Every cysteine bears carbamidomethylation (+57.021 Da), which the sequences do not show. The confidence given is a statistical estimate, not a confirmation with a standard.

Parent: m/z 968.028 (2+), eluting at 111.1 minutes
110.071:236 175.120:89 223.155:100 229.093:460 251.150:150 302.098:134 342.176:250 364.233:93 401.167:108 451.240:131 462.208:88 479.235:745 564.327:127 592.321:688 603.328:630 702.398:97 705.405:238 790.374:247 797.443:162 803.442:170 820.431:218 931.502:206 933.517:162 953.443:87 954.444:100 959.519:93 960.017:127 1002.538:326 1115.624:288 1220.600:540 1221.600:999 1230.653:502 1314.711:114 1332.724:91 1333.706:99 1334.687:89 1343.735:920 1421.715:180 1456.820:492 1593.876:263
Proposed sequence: NNIHIIDLAQTVPMLSR [0.99]
Elemental formula: C84H143N25O25S; Share of listed intensity explained: 76%; Bonds covered: 12 of 16; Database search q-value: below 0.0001; Measured neutral mass: 1934.041 Da
Fragment ions:
110.07  imm H
175.12  y1
223.16  int(IH-CO)
229.09  b2
251.15  int(IH)
342.18  b3
364.23  int(IHI)
451.24  a4
462.21  b4-NH3
479.24  b4
564.33  a5
592.32  b5
603.33  y5
702.40  y6
705.41  b6
797.44  y14^2
803.44  y7
820.43  b7
931.50  y8
933.52  b8
959.52  precursor-NH3^2
960.02  precursor-NH3^2 isotope
1002.54  y9
1115.62  y10
1230.65  y11
1314.71  b12-H2O
1332.72  b12
1343.74  y12
1456.82  y13
1593.88  y14

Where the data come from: Digestion enzyme: trypsin. Recorded with HCD fragmentation (instrument: Orbitrap Exploris 480).